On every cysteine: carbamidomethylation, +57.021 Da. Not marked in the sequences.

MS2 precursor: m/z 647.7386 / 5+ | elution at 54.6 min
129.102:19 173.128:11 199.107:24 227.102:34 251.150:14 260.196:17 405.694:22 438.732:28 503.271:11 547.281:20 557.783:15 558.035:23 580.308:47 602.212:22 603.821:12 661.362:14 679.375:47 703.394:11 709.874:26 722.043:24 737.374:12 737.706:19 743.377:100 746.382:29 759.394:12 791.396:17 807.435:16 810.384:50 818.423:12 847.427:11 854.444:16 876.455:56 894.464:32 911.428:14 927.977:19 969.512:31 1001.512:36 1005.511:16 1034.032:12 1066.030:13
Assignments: 810.384 = y6 | 405.694 = y6 2+ | 911.428 = y7 +T | 854.444 = y14 2+ | 927.977 = y15 2+ +F | 1001.512 = y16 2+ +F | 1066.030 = y17 2+ +E | 743.377 = y18 3+ +P | 251.150 = b2 +IH | 580.308 = b5 +SIE | 679.375 = b6 +V | 807.435 = b7 +Q | 894.464 = b8 +S | 746.382 = y6-CH4SO | 847.427 = y7-CH4SO | 969.512 = y16-CH4SO 2+ | 1034.032 = y17-CH4SO 2+ | 661.362 = b6-H2O | 876.455 = b8-H2O | 438.732 = b8-H2O 2+ | 199.107 = TP internal | 227.102 = PE internal
Sequence: IHSIEVQSLPEFFTNRIPSKTPEVYM[Oxidation]R (prob. 0.90)
Elemental formula: C146H228N38O43S; Calculated monoisotopic mass: 3233.6543 Da; Mass error: +0.7 ppm; Share of listed intensity explained: 69%; Protein match: SWI/SNF complex subunit SWI3 (SWI3, P32591); Organism: Saccharomyces cerevisiae; Precursor neutral mass: 3233.657 Da; Order not fixed by the main ion series: I1-H2, S3-E5, T14-K20, P22-R27

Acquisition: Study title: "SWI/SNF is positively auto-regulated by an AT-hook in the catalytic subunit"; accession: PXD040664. The sample was obtained from Saccharomyces cerevisiae. Experimental condition: material: purified SWI/SNF complex bound to nucleosomes; treatment: BS3 crosslinking; dose: 115 uM BS3; time: 2 h crosslinking. Proteins were cut into peptides with trypsin. Measured on LTQ Orbitrap Elite (HCD).